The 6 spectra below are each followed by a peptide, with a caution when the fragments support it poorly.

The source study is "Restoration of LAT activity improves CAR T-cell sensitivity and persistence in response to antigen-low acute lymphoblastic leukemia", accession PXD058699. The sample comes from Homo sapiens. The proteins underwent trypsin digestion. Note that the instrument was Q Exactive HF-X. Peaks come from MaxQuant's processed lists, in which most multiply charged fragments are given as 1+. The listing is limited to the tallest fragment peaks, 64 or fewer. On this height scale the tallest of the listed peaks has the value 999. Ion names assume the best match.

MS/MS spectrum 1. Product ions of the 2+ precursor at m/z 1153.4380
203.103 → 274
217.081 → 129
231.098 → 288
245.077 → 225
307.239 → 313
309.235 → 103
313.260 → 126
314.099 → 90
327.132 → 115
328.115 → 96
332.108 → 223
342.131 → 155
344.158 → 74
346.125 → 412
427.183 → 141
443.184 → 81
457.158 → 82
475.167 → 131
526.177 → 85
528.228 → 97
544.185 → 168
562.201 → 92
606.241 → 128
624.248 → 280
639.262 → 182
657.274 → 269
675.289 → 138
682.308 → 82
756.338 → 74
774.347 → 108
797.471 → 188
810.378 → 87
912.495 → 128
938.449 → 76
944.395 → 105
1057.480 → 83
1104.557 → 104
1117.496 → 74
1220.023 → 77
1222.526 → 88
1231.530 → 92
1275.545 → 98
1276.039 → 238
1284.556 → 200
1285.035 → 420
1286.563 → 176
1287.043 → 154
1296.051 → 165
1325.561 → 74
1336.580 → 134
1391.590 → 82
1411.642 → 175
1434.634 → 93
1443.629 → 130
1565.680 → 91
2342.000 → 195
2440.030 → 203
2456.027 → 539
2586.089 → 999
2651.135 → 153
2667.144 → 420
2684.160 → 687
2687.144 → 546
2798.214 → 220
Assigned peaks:
- b3-NH3, 327.132
- b3, 344.158
- y5-H2O, 606.241
- y5, 624.248
- b6-NH3, 682.308
- b7-NH3, 810.378
- b8-NH3, 938.449
- b12-H2O, 1325.561
Proposed peptides:
1. QSQIQNQQGEDSGS[Phospho]DPEDTY - 35%
2. QSQIQNQQGEDS[Phospho]GSDPEDTY - 25%
3. anything else - 40%

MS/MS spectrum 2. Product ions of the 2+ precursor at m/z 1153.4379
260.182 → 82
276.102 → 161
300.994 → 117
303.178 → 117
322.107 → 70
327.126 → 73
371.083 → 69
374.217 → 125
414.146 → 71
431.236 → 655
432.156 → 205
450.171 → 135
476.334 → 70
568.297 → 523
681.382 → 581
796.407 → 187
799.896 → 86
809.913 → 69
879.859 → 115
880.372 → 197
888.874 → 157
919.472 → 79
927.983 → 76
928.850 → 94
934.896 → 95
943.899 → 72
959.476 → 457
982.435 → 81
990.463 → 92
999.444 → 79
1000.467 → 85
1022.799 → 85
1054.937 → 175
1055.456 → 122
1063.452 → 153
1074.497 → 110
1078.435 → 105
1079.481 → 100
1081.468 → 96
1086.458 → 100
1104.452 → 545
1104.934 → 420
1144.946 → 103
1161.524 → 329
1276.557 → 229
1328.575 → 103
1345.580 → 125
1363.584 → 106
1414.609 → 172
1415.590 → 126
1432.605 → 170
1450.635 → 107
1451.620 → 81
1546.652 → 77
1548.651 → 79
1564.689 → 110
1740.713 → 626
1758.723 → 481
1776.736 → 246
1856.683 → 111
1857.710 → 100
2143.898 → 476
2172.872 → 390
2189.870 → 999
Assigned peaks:
- M[Oxidation]Q internal, 276.102
- y2, 303.178
- b3, 322.107
- y3, 374.217
- y4, 431.236
- b4-H2O, 432.156
- b4, 450.171
- y5, 568.297
- y6, 681.382
- y7, 796.407
- y16-H3PO4++, 879.859
- y16++, 928.850
- y17-H3PO4++, 943.899
- y8, 959.476
- y9, 1074.497
- p-H3PO4++, 1104.452
- y10, 1161.524
- y11, 1276.557
- y12-H2O, 1345.580
- y12, 1363.584
- y13-H3PO4, 1432.605
- y14-H3PO4, 1546.652
- y16-H3PO4, 1758.723
- y16, 1856.683
Proposed peptides:
1. SSM[Oxidation]QPDNS[Phospho]SDSDYDLHGAQR - 85%
2. SSM[Oxidation]QPDNSS[Phospho]DSDYDLHGAQR - 10%

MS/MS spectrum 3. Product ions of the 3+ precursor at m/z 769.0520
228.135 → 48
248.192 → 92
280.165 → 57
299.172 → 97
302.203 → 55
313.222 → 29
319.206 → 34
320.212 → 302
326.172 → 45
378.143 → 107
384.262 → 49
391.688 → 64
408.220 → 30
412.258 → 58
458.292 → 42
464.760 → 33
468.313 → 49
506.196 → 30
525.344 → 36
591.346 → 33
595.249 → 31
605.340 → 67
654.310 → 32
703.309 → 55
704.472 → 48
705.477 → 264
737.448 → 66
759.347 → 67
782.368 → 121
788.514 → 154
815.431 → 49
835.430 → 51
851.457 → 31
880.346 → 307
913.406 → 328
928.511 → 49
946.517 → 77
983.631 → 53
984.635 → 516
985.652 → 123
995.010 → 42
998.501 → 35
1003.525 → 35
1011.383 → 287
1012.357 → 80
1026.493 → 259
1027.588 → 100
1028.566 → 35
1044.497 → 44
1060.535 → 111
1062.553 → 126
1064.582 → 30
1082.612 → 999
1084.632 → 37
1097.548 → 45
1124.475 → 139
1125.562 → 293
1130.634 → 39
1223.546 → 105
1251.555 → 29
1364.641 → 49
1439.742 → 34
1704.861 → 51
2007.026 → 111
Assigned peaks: no ion series assigned
Proposed peptides: no reliable match

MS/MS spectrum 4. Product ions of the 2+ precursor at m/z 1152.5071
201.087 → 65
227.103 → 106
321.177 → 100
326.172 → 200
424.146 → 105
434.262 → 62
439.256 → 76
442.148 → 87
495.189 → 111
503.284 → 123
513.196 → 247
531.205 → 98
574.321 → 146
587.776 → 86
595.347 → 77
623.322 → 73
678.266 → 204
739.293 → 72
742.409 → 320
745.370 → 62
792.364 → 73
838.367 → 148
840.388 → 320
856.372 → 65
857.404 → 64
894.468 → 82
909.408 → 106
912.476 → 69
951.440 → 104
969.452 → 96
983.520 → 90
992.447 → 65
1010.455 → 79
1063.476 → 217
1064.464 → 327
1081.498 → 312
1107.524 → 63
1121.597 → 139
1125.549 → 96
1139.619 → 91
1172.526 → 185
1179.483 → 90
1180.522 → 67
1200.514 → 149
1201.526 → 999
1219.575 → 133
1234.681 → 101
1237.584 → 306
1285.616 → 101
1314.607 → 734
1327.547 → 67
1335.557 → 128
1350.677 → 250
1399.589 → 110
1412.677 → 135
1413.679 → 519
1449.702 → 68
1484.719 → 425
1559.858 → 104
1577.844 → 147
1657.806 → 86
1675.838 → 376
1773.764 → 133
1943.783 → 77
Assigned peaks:
- b2, 201.087
- y3, 321.177
- PEV internal, 326.172
- y4, 434.262
- PEVL internal, 439.256
- y5-H3PO4, 503.284
- b6-H2O, 513.196
- b6, 531.205
- y6-H3PO4, 574.321
- PEVLGV internal, 595.347
- b8-H2O, 739.293
- y8-H3PO4, 742.409
- b9-H2O, 838.367
- y8, 840.388
- b9, 856.372
- y9-H3PO4, 909.408
- b10-H2O, 951.440
- b10, 969.452
- y10-H3PO4, 1010.455
- y11-H3PO4, 1081.498
- b12-H2O, 1107.524
- b12, 1125.549
- y11, 1179.483
- y13-H3PO4, 1237.584
- y13, 1335.557
- y14-H3PO4, 1350.677
- y17-H3PO4, 1675.838
Proposed peptides:
1. AEGDGTPEVLGVATS[Phospho]PAAS[Phospho]LSSK - 95%

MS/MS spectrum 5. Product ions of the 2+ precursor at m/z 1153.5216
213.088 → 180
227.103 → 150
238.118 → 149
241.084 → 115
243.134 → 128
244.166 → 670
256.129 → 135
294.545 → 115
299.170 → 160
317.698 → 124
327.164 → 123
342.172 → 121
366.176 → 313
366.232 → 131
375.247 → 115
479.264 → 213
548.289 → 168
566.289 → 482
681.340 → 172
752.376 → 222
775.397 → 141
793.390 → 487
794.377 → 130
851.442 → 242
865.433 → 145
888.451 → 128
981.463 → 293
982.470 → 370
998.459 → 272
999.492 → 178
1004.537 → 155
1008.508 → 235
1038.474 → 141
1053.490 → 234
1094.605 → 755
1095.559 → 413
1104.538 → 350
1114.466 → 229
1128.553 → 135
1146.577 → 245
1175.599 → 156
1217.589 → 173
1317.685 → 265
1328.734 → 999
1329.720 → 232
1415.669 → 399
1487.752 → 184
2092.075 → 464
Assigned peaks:
- y2, 244.166
- b3, 366.176
- b4, 479.264
- b5-H2O, 548.289
- b5, 566.289
- b8-H3PO4, 793.390
- y10, 1094.605
- p-H3PO4++, 1104.538
- b11-H3PO4, 1114.466
- y13-H3PO4, 1317.685
- y13, 1415.669
Proposed peptides:
1. IDHLSSS[Phospho]APGS[Phospho]PPDLLESVPK - 50%
2. IDHLSS[Phospho]SAPGS[Phospho]PPDLLESVPK - 20%
3. IDHLS[Phospho]SSAPGS[Phospho]PPDLLESVPK - 15%

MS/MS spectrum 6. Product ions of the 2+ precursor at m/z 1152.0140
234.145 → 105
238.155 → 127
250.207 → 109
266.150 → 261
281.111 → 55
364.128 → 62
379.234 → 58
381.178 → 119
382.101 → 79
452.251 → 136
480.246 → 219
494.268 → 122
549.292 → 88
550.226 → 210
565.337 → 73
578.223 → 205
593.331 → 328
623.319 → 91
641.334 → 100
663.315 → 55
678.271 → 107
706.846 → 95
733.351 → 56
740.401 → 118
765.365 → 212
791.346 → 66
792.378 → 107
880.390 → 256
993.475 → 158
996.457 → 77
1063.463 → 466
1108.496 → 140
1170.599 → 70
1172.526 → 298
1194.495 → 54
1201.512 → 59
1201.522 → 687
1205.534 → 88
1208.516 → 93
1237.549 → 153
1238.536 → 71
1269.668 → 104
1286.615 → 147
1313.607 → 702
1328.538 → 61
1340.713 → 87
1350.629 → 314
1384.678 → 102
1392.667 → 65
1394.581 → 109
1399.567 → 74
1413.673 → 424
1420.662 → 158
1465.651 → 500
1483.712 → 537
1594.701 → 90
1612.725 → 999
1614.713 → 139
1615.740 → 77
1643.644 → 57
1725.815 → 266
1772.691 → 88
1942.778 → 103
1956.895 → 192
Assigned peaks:
- y2, 234.145
- S[Phospho]PV internal, 364.128
- b4-H3PO4, 381.178
- b3, 382.101
- b5-H3PO4, 480.246
- y5, 549.292
- a5, 550.226
- b5, 578.223
- b6-H3PO4, 593.331
- b7-H3PO4, 740.401
- y7, 765.365
- y8, 880.390
- y9, 993.475
- y10, 1108.496
- y11, 1237.549
- y12, 1350.629
- y13, 1465.651
- y14-H2O, 1594.701
- y14, 1612.725
- y15, 1725.815
Proposed peptides:
1. VDS[Phospho]PVIFDLEDLDSETDVSK - 99%